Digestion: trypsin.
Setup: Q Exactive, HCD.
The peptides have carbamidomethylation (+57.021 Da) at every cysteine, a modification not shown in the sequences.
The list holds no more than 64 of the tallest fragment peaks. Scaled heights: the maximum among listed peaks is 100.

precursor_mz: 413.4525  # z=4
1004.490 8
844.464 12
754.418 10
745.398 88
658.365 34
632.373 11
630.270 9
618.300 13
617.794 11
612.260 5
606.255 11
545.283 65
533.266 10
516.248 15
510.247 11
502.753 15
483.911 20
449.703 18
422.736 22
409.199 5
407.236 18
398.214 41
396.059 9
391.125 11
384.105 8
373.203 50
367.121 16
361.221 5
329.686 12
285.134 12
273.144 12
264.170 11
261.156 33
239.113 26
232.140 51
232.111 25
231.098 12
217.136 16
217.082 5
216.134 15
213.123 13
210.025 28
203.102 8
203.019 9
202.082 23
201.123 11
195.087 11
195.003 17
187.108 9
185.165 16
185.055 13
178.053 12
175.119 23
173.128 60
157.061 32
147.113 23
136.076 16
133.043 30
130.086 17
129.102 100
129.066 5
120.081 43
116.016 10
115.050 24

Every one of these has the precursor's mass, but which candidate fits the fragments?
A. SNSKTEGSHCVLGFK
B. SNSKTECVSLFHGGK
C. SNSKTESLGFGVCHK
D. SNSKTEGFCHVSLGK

Candidate B, SNSKTECVSLFHGGK. Compare the matched b and y ions: 6 for A, 16 for B, 6 for C and 6 for D.

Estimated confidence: 99%
Peak identities: y1-H2O 129.102, y7 745.398, y5 545.283, internal-SL-CO 173.128, y7++ 373.203, immonium F 120.081, y4 398.214, y6 658.365, y3 261.156, immonium C(cam) 133.043, internal-GG 115.050, y1 147.113, b2 202.082, y8++ 422.736, y13+++ 483.911, y1-NH3 130.086, internal-SK 216.134, y9++ 502.753, b2-NH3 185.055, y11++ iso1 618.300, internal-TE 231.098, y6++ 329.686, y8 844.464, y5++ 273.144, internal-FH 285.134, internal-SL 201.123, internal-HG 195.087, internal-TEC 391.125, y11++ 617.794, b6-NH3 630.270, y2-NH3 187.108, y9 1004.490, internal-TE-CO 203.102, precursor-NH3++++ 409.199